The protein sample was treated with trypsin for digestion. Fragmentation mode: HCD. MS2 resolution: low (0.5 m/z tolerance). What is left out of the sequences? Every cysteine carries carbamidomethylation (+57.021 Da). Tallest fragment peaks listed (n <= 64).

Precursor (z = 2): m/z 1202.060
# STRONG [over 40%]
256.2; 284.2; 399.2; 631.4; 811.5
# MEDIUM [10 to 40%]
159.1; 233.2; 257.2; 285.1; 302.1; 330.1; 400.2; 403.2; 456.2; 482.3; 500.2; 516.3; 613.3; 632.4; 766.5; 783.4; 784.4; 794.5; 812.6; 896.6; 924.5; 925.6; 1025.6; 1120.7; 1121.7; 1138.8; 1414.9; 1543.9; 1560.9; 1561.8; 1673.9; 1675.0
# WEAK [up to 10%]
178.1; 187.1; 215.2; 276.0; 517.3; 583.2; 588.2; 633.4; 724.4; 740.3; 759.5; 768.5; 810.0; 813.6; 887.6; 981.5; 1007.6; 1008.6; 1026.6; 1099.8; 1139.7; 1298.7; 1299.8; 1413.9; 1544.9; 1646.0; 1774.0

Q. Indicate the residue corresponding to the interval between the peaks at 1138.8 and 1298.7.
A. The gap equals 159.9 and corresponds to cysteine (C) with carbamidomethylation, which has a residue mass of 160.0.

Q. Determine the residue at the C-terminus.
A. It is leucine or isoleucine (L/I).

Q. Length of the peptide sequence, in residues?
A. It contains 21 residues.

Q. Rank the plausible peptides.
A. AEGNGNMHITLCDFIVPWDTL
Probability correct: 0.99
Other contenders: n/a

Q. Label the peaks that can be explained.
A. {"y2": 233.2, "y5": 631.4, "b8": 811.5, "b9": 924.5, "b10": 1025.6, "b11": 1138.8, "b12": 1298.7, "b14": 1560.9, "b15": 1673.9, "y2-H2O": 215.2, "y4-H2O": 516.3, "y5-H2O": 613.3, "b8-NH3": 794.5, "b11-H2O": 1120.7, "a8": 783.4, "b10-H2O or y17-H2O++": 1007.6, "W immonium": 159.1, "y4-H2O isotope": 517.3, "y5 isotope": 632.4, "b8 isotope": 812.6, "b9 isotope": 925.6, "b10 isotope": 1026.6, "b11-H2O isotope": 1121.7, "b11 isotope": 1139.7, "b14 isotope": 1561.8}

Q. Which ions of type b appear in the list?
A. b8, b9, b10, b11, b12, b14 and b15.

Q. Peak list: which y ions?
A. y2 and y5.